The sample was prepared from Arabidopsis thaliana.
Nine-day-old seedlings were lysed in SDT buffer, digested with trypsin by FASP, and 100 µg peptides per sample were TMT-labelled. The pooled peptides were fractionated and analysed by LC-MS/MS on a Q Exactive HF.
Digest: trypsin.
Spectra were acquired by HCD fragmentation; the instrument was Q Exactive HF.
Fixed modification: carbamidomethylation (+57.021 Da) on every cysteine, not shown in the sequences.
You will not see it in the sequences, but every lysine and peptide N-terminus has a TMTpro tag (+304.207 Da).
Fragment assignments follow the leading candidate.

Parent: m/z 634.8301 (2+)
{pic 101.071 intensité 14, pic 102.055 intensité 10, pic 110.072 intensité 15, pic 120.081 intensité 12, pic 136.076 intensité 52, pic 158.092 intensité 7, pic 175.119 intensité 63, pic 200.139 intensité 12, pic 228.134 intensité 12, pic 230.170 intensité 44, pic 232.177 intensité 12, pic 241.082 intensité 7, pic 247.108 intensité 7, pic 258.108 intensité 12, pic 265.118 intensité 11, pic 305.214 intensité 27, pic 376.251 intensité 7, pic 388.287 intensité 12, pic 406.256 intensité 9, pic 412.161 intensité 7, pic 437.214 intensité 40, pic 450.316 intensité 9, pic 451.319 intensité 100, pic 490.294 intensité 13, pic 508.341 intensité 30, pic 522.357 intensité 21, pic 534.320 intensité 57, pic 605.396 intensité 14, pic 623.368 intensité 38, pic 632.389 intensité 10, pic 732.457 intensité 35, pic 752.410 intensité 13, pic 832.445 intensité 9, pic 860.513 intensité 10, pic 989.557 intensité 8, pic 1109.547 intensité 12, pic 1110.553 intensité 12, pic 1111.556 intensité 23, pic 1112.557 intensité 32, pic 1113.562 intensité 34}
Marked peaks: 120.081: F immonium, 158.092: y1-17, 175.119: y1, 305.214: whole tag, 376.251: b1, 437.214: y3, 490.294: b2, 832.445: b5
Peptide: ANLNDFDR [98%]
PTMs: only the fixed ones | Monoisotopic mass: 1267.6482 Da | Intensity explained: 20% | Cleavages seen: 4 of 7